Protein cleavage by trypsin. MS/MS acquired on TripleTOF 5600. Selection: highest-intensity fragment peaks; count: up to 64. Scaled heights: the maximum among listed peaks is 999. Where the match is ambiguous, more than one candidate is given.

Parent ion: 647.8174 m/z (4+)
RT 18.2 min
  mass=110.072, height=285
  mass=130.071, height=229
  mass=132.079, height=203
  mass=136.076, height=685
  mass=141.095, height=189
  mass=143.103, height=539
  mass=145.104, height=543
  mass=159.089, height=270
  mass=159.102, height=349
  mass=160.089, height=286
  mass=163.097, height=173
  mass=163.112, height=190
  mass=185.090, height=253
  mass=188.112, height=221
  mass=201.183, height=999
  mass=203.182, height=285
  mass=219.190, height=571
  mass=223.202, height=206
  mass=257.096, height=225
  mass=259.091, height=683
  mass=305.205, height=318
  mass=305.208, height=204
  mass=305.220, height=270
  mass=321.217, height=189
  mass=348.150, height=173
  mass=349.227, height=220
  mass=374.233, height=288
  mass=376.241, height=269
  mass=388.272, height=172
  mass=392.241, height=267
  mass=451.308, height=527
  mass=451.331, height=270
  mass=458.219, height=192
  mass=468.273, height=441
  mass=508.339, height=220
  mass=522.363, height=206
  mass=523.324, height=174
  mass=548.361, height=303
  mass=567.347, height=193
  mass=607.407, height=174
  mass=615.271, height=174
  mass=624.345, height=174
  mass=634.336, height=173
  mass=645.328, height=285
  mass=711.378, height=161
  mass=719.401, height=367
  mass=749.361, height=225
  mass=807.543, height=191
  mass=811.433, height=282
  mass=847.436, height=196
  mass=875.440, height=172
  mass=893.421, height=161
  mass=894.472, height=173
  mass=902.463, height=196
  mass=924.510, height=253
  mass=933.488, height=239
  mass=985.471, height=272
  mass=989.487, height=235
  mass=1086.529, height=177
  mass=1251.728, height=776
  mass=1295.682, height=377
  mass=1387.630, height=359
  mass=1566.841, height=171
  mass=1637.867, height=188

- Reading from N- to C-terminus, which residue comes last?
  That is lysine (K).

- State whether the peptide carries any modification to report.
  Yes. To be listed: an iTRAQ 8-plex tag on the N-terminus and an iTRAQ 8-plex tag on K17.

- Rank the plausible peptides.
  [iTRAQ8plex]-SNQDGSEEWGYVEVRPK[iTRAQ8plex]
Probability: 99%
Runners-up: n/a

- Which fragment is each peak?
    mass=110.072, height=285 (none)
  mass=130.071, height=229 (none)
  mass=132.079, height=203 (none)
  mass=136.076, height=685 (imm. Y)
  mass=141.095, height=189 (none)
  mass=143.103, height=539 (none)
  mass=145.104, height=543 (none)
  mass=159.089, height=270 (imm. W)
  mass=159.102, height=349 (none)
  mass=160.089, height=286 (none)
  mass=163.097, height=173 (none)
  mass=163.112, height=190 (none)
  mass=185.090, height=253 (none)
  mass=188.112, height=221 (none)
  mass=201.183, height=999 (none)
  mass=203.182, height=285 (none)
  mass=219.190, height=571 (none)
  mass=223.202, height=206 (none)
  mass=257.096, height=225 (none)
  mass=259.091, height=683 (none)
  mass=305.205, height=318 (none)
  mass=305.208, height=204 (tag ion)
  mass=305.220, height=270 (none)
  mass=321.217, height=189 (none)
  mass=348.150, height=173 (none)
  mass=349.227, height=220 (none)
  mass=374.233, height=288 (none)
  mass=376.241, height=269 (none)
  mass=388.272, height=172 (none)
  mass=392.241, height=267 (b1)
  mass=451.308, height=527 (y1)
  mass=451.331, height=270 (none)
  mass=458.219, height=192 (none)
  mass=468.273, height=441 (none)
  mass=508.339, height=220 (none)
  mass=522.363, height=206 (none)
  mass=523.324, height=174 (none)
  mass=548.361, height=303 (y2)
  mass=567.347, height=193 (none)
  mass=607.407, height=174 (none)
  mass=615.271, height=174 (none)
  mass=624.345, height=174 (none)
  mass=634.336, height=173 (b3)
  mass=645.328, height=285 (none)
  mass=711.378, height=161 (none)
  mass=719.401, height=367 (y9 2+)
  mass=749.361, height=225 (b4)
  mass=807.543, height=191 (none)
  mass=811.433, height=282 (none)
  mass=847.436, height=196 (none)
  mass=875.440, height=172 (none)
  mass=893.421, height=161 (b6)
  mass=894.472, height=173 (none)
  mass=902.463, height=196 (none)
  mass=924.510, height=253 (none)
  mass=933.488, height=239 (none)
  mass=985.471, height=272 (none)
  mass=989.487, height=235 (none)
  mass=1086.529, height=177 (none)
  mass=1251.728, height=776 (y8)
  mass=1295.682, height=377 (none)
  mass=1387.630, height=359 (none)
  mass=1566.841, height=171 (y10)
  mass=1637.867, height=188 (none)

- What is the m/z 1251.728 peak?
  m/z 1251.728, ion y8, the last 8 residues (GYVEVRPK), charge 1+.

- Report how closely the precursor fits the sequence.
  Calc. m/z 647.8355, error -27.9 ppm.

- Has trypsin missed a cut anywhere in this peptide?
  None were missed.